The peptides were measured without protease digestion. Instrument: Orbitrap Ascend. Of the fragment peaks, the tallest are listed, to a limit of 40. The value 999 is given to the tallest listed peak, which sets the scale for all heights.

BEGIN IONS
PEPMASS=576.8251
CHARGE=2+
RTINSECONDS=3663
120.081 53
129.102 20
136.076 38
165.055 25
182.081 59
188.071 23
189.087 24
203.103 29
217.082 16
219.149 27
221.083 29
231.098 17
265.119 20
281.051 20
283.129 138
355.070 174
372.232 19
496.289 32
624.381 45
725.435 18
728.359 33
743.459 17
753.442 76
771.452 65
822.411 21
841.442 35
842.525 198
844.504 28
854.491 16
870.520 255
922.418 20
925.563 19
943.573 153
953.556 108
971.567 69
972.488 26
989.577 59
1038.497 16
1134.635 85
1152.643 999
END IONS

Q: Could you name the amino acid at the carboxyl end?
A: Tyrosine (Y)

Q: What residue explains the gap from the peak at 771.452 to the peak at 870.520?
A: The distance between the peaks is 99.068, which fits the residue mass of valine (V), 99.068.

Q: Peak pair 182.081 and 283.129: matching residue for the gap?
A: The match is threonine (T): gap 101.048, residue mass 101.048.

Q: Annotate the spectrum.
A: y(1) = 182.081; y(2) = 283.129; b(4) = 496.289; b(5) = 624.381; b(6) = 771.452; b(7) = 870.520; b(8) = 971.567; y(2)-H2O = 265.119; b(6)-H2O = 753.442; b(8)-H2O = 953.556; a(6) = 743.459; a(7) = 842.525; a(8) = 943.573; precursor = 1152.643; immonium F = 120.081; immonium Y = 136.076

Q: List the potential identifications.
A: RPLEKFVTY [firm]